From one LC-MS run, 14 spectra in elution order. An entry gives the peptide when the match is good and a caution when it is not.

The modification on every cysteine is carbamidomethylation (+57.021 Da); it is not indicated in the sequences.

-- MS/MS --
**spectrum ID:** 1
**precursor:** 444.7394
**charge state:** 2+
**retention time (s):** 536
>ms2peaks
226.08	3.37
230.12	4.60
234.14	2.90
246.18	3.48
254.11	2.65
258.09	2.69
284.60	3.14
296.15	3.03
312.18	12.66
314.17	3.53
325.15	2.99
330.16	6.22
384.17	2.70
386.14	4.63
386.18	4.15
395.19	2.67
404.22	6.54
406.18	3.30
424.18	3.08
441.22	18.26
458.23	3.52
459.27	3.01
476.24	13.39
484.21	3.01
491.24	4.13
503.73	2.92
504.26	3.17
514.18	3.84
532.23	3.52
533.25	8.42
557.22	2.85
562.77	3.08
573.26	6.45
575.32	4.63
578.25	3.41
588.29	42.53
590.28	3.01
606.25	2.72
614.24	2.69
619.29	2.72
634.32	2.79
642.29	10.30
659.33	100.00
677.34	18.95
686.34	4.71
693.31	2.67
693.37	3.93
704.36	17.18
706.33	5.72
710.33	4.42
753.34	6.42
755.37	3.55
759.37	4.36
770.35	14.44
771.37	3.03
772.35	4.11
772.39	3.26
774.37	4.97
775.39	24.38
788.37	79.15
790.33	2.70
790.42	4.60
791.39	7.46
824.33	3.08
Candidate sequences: {"IAEVGAGGSK": "fair"}
Annotated peaks: 314.17 b3, 458.23 y6-H2O, 476.24 y6, 575.32 y7, 686.34 y8-H2O, 704.36 y8, 775.39 y9

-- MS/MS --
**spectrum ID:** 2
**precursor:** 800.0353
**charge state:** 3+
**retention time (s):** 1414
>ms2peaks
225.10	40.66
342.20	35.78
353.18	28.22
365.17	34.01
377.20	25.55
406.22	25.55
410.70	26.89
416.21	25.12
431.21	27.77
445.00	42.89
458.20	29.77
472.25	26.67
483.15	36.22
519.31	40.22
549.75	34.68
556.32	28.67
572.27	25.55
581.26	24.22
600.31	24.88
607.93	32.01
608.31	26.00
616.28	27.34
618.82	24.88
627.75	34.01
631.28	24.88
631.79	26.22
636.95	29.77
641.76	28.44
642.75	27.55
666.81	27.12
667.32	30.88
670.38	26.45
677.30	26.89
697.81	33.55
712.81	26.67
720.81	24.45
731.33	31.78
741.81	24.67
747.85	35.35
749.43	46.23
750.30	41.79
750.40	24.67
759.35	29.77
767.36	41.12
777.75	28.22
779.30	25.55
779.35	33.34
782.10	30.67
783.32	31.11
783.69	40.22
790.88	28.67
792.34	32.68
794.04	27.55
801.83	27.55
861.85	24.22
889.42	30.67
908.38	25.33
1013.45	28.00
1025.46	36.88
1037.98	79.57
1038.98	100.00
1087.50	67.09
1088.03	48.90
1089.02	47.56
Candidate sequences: {"SHVETAGHNIDTCYHVSITEK": "good"}
Annotated peaks: 225.10 b2, 377.20 y3, 458.20 b9-H2O++, 572.27 b11-H2O++, 581.26 b11++, 631.79 b12++, 794.04 precursor-H2O+++, 861.85 b15++, 1037.98 y18++, 1087.50 y19++

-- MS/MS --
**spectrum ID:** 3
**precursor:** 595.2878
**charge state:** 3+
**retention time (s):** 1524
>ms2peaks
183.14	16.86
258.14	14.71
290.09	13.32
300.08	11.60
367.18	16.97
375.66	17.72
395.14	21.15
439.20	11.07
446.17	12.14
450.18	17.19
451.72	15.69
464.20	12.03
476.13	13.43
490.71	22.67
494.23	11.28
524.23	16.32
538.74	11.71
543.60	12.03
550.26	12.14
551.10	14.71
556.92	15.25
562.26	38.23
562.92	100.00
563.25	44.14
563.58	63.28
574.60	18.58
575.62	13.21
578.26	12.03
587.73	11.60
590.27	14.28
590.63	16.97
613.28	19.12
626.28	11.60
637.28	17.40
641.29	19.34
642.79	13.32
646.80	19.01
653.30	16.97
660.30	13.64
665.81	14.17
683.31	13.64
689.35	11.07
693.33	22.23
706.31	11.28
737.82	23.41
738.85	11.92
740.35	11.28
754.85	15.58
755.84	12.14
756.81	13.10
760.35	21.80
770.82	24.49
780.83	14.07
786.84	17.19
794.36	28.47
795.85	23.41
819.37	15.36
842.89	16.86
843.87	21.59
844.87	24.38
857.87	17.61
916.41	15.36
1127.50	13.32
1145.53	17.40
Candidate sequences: {"VPLDSSPATCHNNIMK": "good"}
Annotated peaks: 562.26 y15+++, 737.82 y13++, 794.36 y14++, 819.37 b15++, 842.89 y15++, 916.41 y7

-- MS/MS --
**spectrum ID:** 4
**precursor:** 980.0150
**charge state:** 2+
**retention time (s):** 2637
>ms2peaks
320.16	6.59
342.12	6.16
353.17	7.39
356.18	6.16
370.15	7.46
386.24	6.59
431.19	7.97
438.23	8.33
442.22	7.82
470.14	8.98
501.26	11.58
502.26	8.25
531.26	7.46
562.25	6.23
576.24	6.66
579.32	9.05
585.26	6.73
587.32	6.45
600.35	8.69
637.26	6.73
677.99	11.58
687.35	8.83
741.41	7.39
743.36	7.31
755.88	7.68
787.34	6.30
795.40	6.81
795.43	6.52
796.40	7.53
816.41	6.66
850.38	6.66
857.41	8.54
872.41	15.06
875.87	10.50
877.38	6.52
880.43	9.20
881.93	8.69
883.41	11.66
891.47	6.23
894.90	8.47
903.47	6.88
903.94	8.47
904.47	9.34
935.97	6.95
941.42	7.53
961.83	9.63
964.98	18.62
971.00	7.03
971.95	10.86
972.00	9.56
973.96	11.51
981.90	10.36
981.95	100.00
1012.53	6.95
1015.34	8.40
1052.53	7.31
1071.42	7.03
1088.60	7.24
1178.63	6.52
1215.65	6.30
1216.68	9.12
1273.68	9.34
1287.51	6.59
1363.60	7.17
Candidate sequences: {"QRDETALQLSVSQEQVK": "tentative", "GLEWRTGAISTARWAGAR": "speculative"}
The evidence is split between these peptides.
Annotated peaks (first sequence): 796.40 b7-H2O, 904.47 y8, 971.00 precursor-H2O++

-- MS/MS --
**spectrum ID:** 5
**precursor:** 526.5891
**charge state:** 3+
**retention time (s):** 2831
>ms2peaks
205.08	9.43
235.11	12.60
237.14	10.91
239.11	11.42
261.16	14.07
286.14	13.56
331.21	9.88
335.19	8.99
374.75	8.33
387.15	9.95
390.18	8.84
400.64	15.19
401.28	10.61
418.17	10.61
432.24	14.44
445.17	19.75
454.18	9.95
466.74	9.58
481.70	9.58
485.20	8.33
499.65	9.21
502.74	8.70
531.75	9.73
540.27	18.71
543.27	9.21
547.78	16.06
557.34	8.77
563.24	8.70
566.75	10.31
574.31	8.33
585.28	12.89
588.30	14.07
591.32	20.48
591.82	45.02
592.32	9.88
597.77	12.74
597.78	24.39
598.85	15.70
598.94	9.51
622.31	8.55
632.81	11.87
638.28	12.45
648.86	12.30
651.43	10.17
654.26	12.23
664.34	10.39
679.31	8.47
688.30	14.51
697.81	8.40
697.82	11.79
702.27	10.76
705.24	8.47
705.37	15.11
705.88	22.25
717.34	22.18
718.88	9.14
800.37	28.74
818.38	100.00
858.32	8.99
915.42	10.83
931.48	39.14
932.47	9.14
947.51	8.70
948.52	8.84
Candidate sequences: {"ALEADFLTNMHTSK": "good"}
Annotated peaks: 335.19 y3, 585.28 y5-H2O, 632.81 y11++, 717.34 y6, 800.37 y7-H2O, 818.38 y7, 931.48 y8

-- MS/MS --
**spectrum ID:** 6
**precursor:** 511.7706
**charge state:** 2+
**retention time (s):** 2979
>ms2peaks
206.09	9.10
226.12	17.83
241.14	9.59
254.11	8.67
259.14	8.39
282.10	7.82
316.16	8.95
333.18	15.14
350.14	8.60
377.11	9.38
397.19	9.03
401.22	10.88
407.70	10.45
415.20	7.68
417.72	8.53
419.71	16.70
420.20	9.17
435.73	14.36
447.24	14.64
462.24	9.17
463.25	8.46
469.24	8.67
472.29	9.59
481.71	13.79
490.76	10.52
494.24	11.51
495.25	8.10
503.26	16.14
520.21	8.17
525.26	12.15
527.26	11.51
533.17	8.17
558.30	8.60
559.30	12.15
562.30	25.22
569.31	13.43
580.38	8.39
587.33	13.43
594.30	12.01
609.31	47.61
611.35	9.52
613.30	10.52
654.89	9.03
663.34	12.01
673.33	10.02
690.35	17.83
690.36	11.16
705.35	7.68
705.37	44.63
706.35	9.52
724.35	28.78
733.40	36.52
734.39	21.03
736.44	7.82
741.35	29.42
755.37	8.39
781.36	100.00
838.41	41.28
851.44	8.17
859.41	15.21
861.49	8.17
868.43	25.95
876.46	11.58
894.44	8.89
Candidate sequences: {"ALPEFFNGK": "tentative"}
Annotated peaks: 419.71 y7++, 503.26 precursor-NH3++, 558.30 b5, 705.35 b6, 741.35 y6, 838.41 y7, 859.41 b8-NH3

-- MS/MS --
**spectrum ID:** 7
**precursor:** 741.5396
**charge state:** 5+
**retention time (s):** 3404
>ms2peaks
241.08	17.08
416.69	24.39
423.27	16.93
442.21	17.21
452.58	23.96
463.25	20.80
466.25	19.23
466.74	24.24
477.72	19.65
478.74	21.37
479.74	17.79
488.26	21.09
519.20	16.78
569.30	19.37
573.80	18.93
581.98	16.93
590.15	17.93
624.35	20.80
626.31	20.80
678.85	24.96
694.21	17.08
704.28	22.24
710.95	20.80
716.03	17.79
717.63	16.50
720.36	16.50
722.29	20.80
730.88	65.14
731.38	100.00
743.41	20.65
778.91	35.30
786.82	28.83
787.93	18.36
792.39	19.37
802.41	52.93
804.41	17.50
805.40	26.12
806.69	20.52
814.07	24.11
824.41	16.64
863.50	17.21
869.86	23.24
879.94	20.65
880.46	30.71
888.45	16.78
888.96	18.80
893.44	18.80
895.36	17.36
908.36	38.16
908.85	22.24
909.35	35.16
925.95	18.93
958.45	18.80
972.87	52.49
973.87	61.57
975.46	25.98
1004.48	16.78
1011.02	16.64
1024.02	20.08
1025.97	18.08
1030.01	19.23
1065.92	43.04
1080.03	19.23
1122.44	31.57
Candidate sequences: {"HGSYDSLASDHSGQEDEEWLSQVEIVTHTGPHR": "good"}
Annotated peaks: 466.25 y4, 573.80 y10++, 678.85 y12-NH3++, 710.95 b19+++, 730.88 y13++, 731.38 y13++ 13C, 778.91 y14-NH3++, 805.40 y7, 880.46 y15++, 908.36 b17++, 958.45 y25+++, 972.87 b18++, 1065.92 b19++, 1122.44 b20++

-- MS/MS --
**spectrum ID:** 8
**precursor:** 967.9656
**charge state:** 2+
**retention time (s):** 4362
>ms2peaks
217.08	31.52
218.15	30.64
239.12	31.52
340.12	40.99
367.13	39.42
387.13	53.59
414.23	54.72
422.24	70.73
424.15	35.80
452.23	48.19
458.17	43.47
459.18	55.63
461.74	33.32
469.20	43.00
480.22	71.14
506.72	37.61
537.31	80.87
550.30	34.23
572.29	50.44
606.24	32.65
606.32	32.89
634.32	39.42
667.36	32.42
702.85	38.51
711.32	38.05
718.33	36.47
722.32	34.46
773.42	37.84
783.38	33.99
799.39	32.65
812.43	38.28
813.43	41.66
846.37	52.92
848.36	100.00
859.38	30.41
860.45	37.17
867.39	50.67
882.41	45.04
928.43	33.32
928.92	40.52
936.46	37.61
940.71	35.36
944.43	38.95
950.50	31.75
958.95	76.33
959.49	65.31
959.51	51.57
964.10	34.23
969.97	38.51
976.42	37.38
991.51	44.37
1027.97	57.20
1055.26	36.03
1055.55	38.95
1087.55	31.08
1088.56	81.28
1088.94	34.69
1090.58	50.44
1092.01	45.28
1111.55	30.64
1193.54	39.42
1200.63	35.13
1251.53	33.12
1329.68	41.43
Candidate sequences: {"M[Oxidation]VTEEEIQFYVQQFK": "firm"}
Annotated peaks: 422.24 y3, 550.30 y4, 606.24 b5, 812.43 y6, 848.36 b7, 958.95 precursor-H2O++, 959.49 y7, 976.42 b8, 1087.55 y8, 1200.63 y9, 1329.68 y10

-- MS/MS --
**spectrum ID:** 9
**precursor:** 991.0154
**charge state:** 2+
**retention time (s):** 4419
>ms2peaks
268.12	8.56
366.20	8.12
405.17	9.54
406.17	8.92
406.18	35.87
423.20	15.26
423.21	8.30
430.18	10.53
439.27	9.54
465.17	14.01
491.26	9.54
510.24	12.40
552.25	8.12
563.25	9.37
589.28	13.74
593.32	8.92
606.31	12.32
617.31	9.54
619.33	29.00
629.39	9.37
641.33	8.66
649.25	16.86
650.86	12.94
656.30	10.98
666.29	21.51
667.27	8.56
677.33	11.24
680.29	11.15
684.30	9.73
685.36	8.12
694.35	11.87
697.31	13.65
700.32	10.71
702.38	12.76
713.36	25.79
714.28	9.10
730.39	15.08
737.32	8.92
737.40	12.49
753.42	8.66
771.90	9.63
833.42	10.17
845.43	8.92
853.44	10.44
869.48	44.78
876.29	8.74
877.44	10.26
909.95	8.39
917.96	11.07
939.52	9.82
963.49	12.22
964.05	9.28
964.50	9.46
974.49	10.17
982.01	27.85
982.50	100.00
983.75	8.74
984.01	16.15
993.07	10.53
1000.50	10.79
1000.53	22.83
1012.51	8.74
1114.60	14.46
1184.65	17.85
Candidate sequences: {"QFFSSSLALMHINLSGTK": "firm"}
Annotated peaks: 406.18 b3-NH3, 423.21 b3, 510.24 b4, 619.33 y6, 656.30 a6, 666.29 b6-H2O, 667.27 b6-NH3, 684.30 b6, 853.44 y16++, 869.48 y8, 917.96 b17++, 963.49 b9-H2O, 982.01 precursor-H2O++, 982.50 precursor-NH3++, 1000.53 y9, 1184.65 y11

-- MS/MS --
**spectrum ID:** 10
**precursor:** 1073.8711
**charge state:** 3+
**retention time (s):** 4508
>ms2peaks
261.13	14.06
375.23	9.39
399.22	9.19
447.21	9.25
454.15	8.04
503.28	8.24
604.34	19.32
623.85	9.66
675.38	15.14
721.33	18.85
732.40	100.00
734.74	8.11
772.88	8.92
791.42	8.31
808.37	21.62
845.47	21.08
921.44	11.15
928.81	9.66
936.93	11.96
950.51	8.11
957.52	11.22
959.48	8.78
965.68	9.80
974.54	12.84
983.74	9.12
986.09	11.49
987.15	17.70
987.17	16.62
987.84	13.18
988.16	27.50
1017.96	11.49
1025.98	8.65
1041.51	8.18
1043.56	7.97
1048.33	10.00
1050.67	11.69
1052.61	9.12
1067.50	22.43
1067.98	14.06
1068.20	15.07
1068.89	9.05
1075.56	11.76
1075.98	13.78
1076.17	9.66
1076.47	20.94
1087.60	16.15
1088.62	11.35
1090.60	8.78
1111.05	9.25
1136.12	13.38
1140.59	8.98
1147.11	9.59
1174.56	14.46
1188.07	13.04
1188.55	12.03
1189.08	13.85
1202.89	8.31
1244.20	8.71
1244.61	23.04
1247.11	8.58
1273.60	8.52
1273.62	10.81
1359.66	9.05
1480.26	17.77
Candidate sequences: {"M[Oxidation]LPTYVGSTPHGTEQGDFVVLELGATGASLR": "good"}
Annotated peaks: 261.13 b2, 503.28 y5, 604.34 y6, 675.38 y7, 732.40 y8, 808.37 b15++, 845.47 y9, 957.52 y10-NH3, 974.54 y10, 987.17 y29+++, 1068.20 precursor-NH3+++, 1087.60 y11, 1188.07 b22++, 1244.61 b23++, 1480.26 y29++

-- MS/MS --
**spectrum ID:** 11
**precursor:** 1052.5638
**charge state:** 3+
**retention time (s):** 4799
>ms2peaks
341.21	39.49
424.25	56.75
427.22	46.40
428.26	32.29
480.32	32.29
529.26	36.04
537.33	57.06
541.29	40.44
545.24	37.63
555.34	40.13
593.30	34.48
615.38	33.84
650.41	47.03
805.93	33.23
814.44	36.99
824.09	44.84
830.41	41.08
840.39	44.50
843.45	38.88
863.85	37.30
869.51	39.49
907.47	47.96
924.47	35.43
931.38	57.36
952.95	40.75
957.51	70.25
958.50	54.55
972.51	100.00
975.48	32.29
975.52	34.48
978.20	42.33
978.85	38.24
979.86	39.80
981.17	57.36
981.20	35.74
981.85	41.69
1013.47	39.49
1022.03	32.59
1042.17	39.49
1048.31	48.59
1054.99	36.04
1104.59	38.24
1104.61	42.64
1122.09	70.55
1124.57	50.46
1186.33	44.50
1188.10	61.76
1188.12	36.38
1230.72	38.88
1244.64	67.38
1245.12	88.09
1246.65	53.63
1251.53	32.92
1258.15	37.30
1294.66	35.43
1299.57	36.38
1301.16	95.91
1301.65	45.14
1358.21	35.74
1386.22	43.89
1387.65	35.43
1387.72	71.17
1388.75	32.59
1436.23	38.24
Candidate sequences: {"TLAVGLINMAEVMQHPNEGALVLGLHSNVK": "tentative"}
Annotated peaks: 424.25 b5-H2O, 537.33 b6-H2O, 555.34 b6, 650.41 b7-H2O, 972.51 y18++, 1022.03 y19++, 1122.09 y21++, 1244.64 y23++, 1301.16 y24++, 1386.22 y26++

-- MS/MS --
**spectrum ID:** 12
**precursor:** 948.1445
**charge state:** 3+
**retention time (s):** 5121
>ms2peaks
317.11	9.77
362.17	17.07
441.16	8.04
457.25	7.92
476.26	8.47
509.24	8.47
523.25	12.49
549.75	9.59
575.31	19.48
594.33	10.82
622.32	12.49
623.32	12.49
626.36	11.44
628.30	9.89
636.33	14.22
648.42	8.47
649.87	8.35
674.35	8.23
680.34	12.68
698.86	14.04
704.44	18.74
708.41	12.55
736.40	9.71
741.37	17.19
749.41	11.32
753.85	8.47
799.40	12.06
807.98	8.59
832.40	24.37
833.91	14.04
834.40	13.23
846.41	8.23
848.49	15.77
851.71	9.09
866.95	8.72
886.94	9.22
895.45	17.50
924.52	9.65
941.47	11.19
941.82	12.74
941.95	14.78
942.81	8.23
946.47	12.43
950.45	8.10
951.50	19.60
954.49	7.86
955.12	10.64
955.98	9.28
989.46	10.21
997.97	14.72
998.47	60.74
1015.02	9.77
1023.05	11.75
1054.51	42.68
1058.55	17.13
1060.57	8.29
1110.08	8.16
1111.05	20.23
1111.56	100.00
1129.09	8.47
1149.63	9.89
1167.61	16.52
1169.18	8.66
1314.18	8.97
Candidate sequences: {"VDFFILLDNVAAEQAHNLPSCPMLK": "good"}
Annotated peaks: 362.17 b3, 509.24 b4, 523.25 internal-DFFI, 594.33 a5, 622.32 b5, 753.85 y13-H2O++, 832.40 y7, 833.91 y15++, 848.49 b7, 989.46 y18-NH3++, 997.97 y18++, 1054.51 y19++, 1111.05 y20++, 1167.61 y21++

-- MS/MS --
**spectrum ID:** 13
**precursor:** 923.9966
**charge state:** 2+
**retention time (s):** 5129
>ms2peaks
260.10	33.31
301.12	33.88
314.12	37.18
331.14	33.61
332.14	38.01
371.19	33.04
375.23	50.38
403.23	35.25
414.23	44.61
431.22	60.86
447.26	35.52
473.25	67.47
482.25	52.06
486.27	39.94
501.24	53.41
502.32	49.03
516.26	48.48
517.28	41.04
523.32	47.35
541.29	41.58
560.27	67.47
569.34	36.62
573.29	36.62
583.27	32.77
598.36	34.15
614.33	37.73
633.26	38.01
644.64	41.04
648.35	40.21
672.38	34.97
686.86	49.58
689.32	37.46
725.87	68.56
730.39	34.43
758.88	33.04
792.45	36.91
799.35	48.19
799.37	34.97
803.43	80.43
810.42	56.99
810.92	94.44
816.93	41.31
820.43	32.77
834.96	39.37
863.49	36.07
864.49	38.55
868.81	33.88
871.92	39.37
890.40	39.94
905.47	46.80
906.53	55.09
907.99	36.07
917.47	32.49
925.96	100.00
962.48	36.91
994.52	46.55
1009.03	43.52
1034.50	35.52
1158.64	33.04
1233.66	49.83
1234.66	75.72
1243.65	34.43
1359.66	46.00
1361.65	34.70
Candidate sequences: {"CVAVALPFQLTPFLDR": "speculative"}
Annotated peaks: 260.10 b2, 331.14 b3, 403.23 y3, 473.25 a5, 486.27 y8-H2O++, 501.24 b5, 614.33 b6, 730.39 y6-H2O, 834.96 y15-H2O++, 1233.66 y10, 1234.66 y10 13C

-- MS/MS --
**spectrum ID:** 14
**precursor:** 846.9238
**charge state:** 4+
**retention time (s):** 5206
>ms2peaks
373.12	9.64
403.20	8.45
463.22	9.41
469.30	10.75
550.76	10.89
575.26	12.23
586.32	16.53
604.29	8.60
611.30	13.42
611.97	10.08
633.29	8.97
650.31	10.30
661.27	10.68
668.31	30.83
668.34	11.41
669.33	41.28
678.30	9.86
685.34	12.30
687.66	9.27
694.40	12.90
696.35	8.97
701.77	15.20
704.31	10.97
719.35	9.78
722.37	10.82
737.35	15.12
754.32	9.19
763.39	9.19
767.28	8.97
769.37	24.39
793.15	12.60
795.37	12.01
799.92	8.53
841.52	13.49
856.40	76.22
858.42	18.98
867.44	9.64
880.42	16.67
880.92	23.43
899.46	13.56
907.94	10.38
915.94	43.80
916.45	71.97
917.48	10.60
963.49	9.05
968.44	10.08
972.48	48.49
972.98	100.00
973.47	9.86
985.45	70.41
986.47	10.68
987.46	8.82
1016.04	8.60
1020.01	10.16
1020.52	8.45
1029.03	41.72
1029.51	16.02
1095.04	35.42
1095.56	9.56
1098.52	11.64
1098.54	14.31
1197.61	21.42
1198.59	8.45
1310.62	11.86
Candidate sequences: {"ELEVPHFHHELVYEAIIMVLESTGESTFK": "good"}
Annotated peaks: 463.22 internal-VYEA, 611.30 y5, 650.31 y6-H2O, 668.31 y6, 769.37 y7, 856.40 y8, 880.42 b14++, 880.92 b14++ 13C, 915.94 b15++, 916.45 b15++ 13C, 963.49 b16-H2O++, 972.48 b16++, 972.98 b16++ 13C, 985.45 y9, 1020.01 b17-H2O++, 1029.03 b17++, 1098.54 y10, 1197.61 y11, 1198.59 y21++, 1310.62 y12-H2O

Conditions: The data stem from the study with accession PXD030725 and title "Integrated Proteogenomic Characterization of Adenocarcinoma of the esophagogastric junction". Biological source: Homo sapiens. Recorded for this sample: material: esophagogastric junction tissue. Proteins were cut into peptides with trypsin. For these measurements the instrument was autoflex.